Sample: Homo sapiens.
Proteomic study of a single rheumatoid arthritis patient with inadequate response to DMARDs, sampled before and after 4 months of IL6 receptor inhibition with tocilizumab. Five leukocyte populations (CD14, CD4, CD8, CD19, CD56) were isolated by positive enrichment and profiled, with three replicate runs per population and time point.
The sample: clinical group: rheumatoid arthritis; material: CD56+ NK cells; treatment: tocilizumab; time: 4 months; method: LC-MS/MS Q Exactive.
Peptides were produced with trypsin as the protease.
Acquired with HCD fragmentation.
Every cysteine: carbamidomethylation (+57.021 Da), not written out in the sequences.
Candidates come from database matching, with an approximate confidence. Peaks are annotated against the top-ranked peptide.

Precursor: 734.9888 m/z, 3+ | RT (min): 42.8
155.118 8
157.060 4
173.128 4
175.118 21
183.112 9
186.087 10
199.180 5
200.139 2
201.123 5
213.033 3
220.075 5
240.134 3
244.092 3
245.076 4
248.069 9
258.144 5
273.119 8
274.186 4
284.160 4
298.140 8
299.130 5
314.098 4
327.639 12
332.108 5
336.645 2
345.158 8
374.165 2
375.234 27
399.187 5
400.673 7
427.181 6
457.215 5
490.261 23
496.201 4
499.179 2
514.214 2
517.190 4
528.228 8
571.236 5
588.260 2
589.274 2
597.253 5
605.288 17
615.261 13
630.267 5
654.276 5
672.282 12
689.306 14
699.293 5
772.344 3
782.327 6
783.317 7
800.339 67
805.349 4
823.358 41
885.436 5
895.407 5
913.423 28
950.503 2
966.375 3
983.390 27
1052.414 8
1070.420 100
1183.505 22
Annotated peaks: 173.128 TV-CO internal; 175.118 y(1)+; 183.112 TV-H2O internal; 186.087 GQ internal; 201.123 TV internal; 220.075 SC-CO internal; 245.076 DE internal; 248.069 SC internal; 273.119 SGQ internal; 274.186 y(2)+; 314.098 DES-H2O internal; 332.108 DES internal; 375.234 y(3)+; 490.261 y(4)+; 571.236 b(5)-CH4SO+; 588.260 y(5)-NH3+; 605.288 y(5)+; 805.349 y(7)-H2O+; 823.358 y(7)+; 983.390 y(8)+; 1052.414 y(9)-H2O+; 1070.420 y(9)+; 1183.505 y(10)+
Suggested sequence: [Carbamyl]-M[Oxidation]TVDESGQLISCSMDDTVR
Probability: 90%
PTMs: carbamylation on the N-terminus and oxidation on M1; Monoisotopic mass: 2201.9239 Da; Precursor error: +9.4 ppm; Share of listed intensity explained: 55%; Source protein: WD repeat-containing protein 1 (WDR1, O75083); Position in protein: 371-389; Species: Homo sapiens; Observed mass: 2201.945 Da